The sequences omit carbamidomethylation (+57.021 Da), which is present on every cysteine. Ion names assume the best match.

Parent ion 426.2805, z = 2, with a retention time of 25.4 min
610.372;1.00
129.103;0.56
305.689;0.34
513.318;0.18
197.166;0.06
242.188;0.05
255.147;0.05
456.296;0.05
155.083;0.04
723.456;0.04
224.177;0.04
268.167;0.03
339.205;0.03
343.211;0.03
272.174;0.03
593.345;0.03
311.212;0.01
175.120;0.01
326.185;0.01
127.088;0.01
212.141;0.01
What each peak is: y6 = 610.372, y6^2 = 305.689, y5 = 513.318, b2 = 242.188, y2-NH3 = 255.147, y4 = 456.296, int(PG) = 155.083, y7 = 723.456, b2-H2O = 224.177, int(IPG) = 268.167, int(PGLA) = 339.205, y3 = 343.211, y2 = 272.174, y6-NH3 = 593.345, y1 = 175.120, y3-NH3 = 326.185, int(PG-CO) = 127.088
Possible identities:
1. KIPGLAPR | 99%
PTMs: none
Theoretical neutral mass: 850.5389 Da
Mass error: +8.9 ppm
Explained intensity: 76%
Bond coverage: 7 of 7
Residues whose order the peaks leave open: none

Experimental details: Organism of origin: Homo sapiens. Fragmentation used: HCD.